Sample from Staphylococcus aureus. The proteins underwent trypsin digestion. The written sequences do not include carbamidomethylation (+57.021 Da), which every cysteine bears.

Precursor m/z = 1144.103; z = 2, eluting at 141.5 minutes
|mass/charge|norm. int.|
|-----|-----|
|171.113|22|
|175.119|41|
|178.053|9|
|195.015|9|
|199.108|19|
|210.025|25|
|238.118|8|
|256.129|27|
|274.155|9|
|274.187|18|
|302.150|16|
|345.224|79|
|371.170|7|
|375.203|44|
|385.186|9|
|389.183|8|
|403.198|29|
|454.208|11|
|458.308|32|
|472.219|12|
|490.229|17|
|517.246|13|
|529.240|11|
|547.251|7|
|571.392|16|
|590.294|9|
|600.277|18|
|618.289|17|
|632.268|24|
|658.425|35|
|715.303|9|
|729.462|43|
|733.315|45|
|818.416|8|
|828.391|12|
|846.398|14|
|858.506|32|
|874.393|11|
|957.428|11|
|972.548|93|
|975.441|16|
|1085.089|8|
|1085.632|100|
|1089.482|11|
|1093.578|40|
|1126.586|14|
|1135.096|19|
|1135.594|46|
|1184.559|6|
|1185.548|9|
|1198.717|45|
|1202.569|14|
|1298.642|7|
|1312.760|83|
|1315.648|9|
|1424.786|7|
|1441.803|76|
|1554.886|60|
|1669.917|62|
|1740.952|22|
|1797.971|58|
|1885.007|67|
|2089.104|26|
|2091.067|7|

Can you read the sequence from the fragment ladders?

The precursor, m/z 1144.103 with charge state 2+, has neutral mass 2286.191 Da.

y ladder (C-terminus first), start = water + proton (19.018):
y1 175.119: +156.101 = R
y2 274.187: +99.068 = V
y3 345.224: +71.037 = A
y4 458.308: +113.084 = L/I
y5 571.392: +113.084 = L/I
y6 658.425: +87.033 = S
y7 729.462: +71.037 = A
y8 858.506: +129.044 = E
y9 972.548: +114.042 = N
y10 1085.632: +113.084 = L/I
y11 1198.717: +113.085 = L/I
y12 1312.760: +114.043 = N
y13 1441.803: +129.043 = E
y14 1554.886: +113.083 = L/I
y15 1669.917: +115.031 = D
y16 1740.952: +71.035 = A
y17 1797.971: +57.019 = G
y18 1885.007: +87.036 = S
y20 2089.104: +204.097 = maybe F + G; order not shown
Interval from the last y ion to the full peptide (MH+): 198.09 = maybe P + T; order not shown

Reading from the N-terminal end, the b series starts at a proton (1.007):
b2 199.108: +198.101 = maybe P + T; order not shown
b3 256.129: +57.021 = G
b4 403.198: +147.069 = F
b5 490.229: +87.031 = S
b6 547.251: +57.022 = G
b7 618.289: +71.038 = A
b8 733.315: +115.026 = D
b9 846.398: +113.083 = L/I
b10 975.441: +129.043 = E
b11 1089.482: +114.041 = N
b12 1202.569: +113.087 = L/I
b13 1315.648: +113.079 = L/I

Together the steps give {198.101}GFSGADLENLLNEASLLAVR, with each open stretch written as its mass. I and L are not distinguished.

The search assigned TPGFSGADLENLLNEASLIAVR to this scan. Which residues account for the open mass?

TP weighs 198.100, for the gap of 198.101.
Whole peptide: calculated 2286.186 Da, measured 2286.191.

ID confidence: very high, 99%
Fragment annotation: 171.113 a2, 175.119 y1, 199.108 b2, 238.118 b3-H2O, 256.129 b3, 274.187 y2, 302.150 internal PGF, 345.224 y3, 375.203 a4, 385.186 b4-H2O, 389.183 internal PGFS, 403.198 b4, 458.308 y4, 472.219 b5-H2O, 490.229 b5, 529.240 b6-H2O, 547.251 b6, 571.392 y5, 590.294 a7, 600.277 b7-H2O, 618.289 b7, 658.425 y6, 715.303 b8-H2O, 729.462 y7, 733.315 b8, 828.391 b9-H2O, 846.398 b9, 858.506 y8, 957.428 b10-H2O, 972.548 y9, 975.441 b10, 1085.632 y10, 1089.482 b11, 1093.578 y21 2+, 1135.096 prec-H2O 2+, 1135.594 prec-NH3 2+, 1184.559 b12-H2O, 1185.548 b12-NH3, 1198.717 y11, 1202.569 b12, 1312.760 y12, 1315.648 b13, 1424.786 y13-NH3, 1441.803 y13, 1554.886 y14, 1669.917 y15, 1740.952 y16, 1797.971 y17, 1885.007 y18, 2089.104 y20